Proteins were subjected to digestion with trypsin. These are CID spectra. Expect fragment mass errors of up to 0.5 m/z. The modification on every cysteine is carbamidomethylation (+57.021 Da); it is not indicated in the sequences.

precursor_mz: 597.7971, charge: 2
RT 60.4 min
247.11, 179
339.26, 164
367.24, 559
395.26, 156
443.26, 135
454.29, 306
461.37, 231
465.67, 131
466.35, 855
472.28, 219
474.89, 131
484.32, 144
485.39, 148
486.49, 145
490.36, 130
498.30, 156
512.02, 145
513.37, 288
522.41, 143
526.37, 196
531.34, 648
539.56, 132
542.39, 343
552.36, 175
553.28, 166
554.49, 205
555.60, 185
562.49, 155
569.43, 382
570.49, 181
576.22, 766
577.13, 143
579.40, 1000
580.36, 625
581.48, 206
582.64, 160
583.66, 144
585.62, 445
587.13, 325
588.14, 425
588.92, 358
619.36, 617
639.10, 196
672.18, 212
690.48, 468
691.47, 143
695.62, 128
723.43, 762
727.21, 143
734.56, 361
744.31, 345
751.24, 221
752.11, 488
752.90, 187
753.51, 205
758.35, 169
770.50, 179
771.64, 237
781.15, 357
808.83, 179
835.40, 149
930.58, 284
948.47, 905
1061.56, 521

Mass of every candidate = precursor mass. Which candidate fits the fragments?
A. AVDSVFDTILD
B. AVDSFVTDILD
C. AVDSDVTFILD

A, peptide AVDSVFDTILD. For the b and y ions, the match counts are 10 for A, 7 for B and 5 for C.

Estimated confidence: 99%
Peaks accounted for: y2 = 247.11 | y4 = 461.37 | y5 = 576.22 | y6 = 723.43 | b5 = 472.28 | b6 = 619.36 | b8 = 835.40 | b9 = 948.47 | b10 = 1061.56 | y4-H2O = 443.26 | b5-H2O = 454.29 | b9-H2O = 930.58 | y5 iso1 = 577.13